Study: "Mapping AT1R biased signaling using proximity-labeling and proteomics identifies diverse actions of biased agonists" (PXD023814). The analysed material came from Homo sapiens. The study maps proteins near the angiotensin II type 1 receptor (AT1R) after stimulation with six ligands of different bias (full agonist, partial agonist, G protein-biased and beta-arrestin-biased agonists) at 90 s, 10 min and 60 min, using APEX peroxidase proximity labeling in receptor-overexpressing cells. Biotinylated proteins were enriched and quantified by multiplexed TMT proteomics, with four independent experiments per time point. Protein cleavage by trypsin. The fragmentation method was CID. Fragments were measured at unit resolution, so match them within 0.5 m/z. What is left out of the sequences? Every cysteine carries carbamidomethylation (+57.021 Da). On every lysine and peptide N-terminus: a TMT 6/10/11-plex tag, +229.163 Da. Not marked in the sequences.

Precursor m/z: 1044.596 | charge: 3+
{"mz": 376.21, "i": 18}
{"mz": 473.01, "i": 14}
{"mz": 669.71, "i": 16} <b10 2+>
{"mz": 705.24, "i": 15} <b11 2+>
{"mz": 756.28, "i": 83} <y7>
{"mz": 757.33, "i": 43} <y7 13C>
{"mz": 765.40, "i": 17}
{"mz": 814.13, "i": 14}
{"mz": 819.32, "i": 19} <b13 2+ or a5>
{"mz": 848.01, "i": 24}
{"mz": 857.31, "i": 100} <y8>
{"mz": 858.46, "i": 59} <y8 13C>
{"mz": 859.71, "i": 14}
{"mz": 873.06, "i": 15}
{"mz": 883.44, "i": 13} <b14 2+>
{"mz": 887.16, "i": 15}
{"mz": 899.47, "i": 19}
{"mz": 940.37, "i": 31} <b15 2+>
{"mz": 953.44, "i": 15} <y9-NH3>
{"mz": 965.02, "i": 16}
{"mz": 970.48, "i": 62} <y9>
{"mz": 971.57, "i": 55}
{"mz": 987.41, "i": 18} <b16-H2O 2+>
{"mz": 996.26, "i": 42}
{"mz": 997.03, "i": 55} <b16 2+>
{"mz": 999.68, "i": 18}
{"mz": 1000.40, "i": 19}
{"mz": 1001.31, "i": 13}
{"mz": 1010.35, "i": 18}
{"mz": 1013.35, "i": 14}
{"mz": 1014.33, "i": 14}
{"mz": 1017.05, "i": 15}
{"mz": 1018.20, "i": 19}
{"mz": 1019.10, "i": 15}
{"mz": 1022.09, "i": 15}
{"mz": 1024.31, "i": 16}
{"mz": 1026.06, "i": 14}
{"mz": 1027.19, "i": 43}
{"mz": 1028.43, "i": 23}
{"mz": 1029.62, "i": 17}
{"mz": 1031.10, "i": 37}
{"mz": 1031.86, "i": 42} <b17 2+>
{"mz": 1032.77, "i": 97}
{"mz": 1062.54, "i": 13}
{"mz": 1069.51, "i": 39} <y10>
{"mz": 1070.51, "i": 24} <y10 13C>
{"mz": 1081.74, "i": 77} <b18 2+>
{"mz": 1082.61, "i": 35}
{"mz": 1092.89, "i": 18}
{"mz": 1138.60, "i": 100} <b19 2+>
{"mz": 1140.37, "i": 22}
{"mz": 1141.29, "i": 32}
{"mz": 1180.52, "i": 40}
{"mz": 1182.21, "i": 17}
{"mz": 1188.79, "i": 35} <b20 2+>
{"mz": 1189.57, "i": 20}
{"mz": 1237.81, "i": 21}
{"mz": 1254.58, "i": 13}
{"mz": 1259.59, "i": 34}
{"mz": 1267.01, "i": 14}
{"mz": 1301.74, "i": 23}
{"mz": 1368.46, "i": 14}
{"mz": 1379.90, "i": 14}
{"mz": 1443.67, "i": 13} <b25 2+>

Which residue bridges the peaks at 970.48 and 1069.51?
The peaks are 99.03 apart, matching valine (V) with residue mass 99.07.

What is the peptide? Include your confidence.
YLVLEPDAHAAVQELLAVLTPVTNVAR
Confidence: almost certain, 99%
Next best: n/a

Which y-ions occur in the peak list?
y7, y8, y9 and y10.

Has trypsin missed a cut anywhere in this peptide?
Zero missed sites.